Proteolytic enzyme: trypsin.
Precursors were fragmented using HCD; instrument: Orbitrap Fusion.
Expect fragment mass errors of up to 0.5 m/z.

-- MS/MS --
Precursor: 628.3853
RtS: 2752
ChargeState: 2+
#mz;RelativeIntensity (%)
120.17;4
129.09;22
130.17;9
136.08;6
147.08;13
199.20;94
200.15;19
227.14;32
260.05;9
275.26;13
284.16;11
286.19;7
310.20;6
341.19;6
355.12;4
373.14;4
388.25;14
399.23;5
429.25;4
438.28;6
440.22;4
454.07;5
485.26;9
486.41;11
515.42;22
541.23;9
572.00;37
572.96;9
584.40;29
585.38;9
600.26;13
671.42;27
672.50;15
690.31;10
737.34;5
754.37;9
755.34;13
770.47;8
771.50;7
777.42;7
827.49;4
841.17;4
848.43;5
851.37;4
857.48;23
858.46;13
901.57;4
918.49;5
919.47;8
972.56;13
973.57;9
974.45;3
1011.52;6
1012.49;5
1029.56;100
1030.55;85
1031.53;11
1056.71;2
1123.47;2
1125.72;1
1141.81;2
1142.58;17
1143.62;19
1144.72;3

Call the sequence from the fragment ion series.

Precursor (2+) at m/z 628.3853: neutral mass 1254.756 Da.

The y ladder begins at 19.018 (water plus a proton) and is read from the C-terminus:
y1 147.08: +128.06 = K/Q
y2 275.26: +128.18 = K/Q
y3 388.25: +112.99 = L/I
y5 584.40: +196.15 = possibly P + V (order not shown)
y6 671.42: +87.02 = S
y7 770.47: +99.05 = V
y8 857.48: +87.01 = S
y9 972.56: +115.08 = D
y10 1029.56: +57.00 = G
y11 1142.58: +113.02 = L/I
Step from the final y ion to the whole peptide (MH+): 113.18 = L/I

Reading the b ions from the N-terminus, with a proton (1.007) as the start:
b2 227.14: +226.13 = possibly E + P, or L/I + L/I (order not shown)
b3 284.16: +57.02 = G
b4 399.23: +115.07 = D

Partial sequence: LLGDSVS[196.15]L(K/Q)(K/Q). L is written for L/I.

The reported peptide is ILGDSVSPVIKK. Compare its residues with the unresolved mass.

PV accounts for the 196.15 gap (calc. 196.121).
Whole peptide: calculated 1254.755 Da, measured 1254.756.

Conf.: very strong
Marked peaks:
129.09: y1-H2O
147.08: y1
199.20: a2
227.14: b2
275.26: y2
284.16: b3
388.25: y3
399.23: b4
429.25: y8^2+
515.42: y10^2+
572.00: y11^2+
584.40: y5
671.42: y6
672.50: y6 isotope
770.47: y7
857.48: y8
858.46: y8 isotope
972.56: y9
973.57: y9 isotope
1011.52: y10-H2O
1029.56: y10
1125.72: y11-NH3
1142.58: y11